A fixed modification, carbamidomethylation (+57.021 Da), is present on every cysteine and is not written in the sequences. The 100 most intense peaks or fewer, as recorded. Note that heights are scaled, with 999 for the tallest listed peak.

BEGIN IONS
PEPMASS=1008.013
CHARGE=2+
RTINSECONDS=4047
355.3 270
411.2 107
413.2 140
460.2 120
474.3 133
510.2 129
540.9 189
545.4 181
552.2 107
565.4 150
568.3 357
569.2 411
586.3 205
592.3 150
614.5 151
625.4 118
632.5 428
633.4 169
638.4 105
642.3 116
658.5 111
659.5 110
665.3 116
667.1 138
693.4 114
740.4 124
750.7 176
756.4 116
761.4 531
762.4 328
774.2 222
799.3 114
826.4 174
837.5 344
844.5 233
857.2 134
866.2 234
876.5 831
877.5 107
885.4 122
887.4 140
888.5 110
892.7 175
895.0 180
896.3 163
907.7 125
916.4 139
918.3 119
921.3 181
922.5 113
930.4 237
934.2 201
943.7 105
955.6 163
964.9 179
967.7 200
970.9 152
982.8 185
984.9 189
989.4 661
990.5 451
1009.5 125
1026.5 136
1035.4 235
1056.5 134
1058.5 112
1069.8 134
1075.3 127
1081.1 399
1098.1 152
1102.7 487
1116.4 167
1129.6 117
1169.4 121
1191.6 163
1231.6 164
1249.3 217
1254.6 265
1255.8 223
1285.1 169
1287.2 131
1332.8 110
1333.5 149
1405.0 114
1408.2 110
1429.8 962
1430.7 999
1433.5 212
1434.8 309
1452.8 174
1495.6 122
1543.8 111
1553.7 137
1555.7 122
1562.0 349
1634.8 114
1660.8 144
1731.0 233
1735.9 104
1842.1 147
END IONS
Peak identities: [(545.4, "y5"), (632.5, "y6 +S"), (761.4, "y7 +E"), (876.5, "y8 +D"), (989.4, "y9 +L"), (1102.7, "y10 +L"), (1332.8, "y12 +TE"), (667.1, "y12^2"), (1429.8, "y13 +P"), (837.5, "y15^2 +PF"), (1731.0, "y16 +G"), (866.2, "y16^2"), (586.3, "b6"), (568.3, "b6-18"), (1452.8, "b14-18"), (756.4, "a8"), (633.4, "y6 M+1"), (762.4, "y7 M+1"), (877.5, "y8 M+1"), (990.5, "y9 M+1"), (1430.7, "y13 M+1")]
Peptide: VGQGPFPTELLDESGEALR [very strong]
Modifications: none; Formula: C88H139N23O31; Calculated mass: 2014.0007 Da; Intensity explained: 39%; Backbone bonds with an ion: 10 of 18; Source protein: Adenylosuccinate synthetase (purA, U1FC49); Residues: 272-290; Taxon: Cutibacterium granulosum

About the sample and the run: Origin (species): Cutibacterium granulosum DSM 20700. The protease used was trypsin. Fragmentation: CID; instrument: Orbitrap Fusion Lumos. Fragment tolerance: 0.5 m/z.